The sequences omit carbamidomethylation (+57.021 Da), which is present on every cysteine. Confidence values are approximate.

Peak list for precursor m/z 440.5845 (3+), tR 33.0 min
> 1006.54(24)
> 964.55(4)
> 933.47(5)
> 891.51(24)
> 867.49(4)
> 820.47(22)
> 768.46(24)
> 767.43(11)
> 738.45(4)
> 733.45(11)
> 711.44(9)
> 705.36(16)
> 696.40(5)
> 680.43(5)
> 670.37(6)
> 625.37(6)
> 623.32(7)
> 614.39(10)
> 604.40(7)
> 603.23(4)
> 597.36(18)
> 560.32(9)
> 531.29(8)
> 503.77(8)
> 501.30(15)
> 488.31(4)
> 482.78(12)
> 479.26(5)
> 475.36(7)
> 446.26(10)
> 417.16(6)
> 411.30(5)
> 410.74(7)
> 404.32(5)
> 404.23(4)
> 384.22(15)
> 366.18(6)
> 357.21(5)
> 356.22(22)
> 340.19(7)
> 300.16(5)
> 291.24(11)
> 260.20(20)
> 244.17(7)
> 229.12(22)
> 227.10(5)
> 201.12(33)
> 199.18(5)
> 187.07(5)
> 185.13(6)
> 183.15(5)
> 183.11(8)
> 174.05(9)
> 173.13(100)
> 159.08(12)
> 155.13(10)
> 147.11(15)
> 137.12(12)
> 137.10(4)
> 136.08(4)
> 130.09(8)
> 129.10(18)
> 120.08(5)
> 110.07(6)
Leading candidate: SLLDASEEAIK[Label:13C(6)15N(2)]K[Label:13C(6)15N(2)] - very high, 99%
Monoisotopic mass: 1318.7315 Da; Mass error: +0.1 ppm; Intensity explained: 51%; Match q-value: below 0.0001; Source protein: Vinculin (VCL, P18206); Residues: 721-732; Taxon: Homo sapiens
Annotation: a2 = 173.13; b2 = 201.12; y9 = 1006.54; y8 = 891.51; y7 = 820.47; internal-LD = 229.12; y1-H2O = 137.12; internal-AS = 159.08; y2 = 291.24; y6 = 733.45; y8²⁺ = 446.26; y1 = 155.13; y10²⁺ = 560.32; y9²⁺ = 503.77; b2-H2O = 183.11; y4 = 475.36; y7²⁺ = 410.74; y5 = 604.40; internal-AI = 185.13; internal-ASEE = 417.16; internal-DA = 187.07; internal-LDA = 300.16; y3 = 404.32

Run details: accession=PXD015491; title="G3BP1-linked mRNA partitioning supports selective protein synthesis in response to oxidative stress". Derived from Homo sapiens. The sample: strain: PC-3; material: cells; extract: streptavidin pull-down of APEX-biotinylated proteins; silac mix: light empty-vector APEX control and heavy APEX-G3BP1. Digestion protease: trypsin. How were the spectra acquired? On Orbitrap Fusion Lumos, using HCD.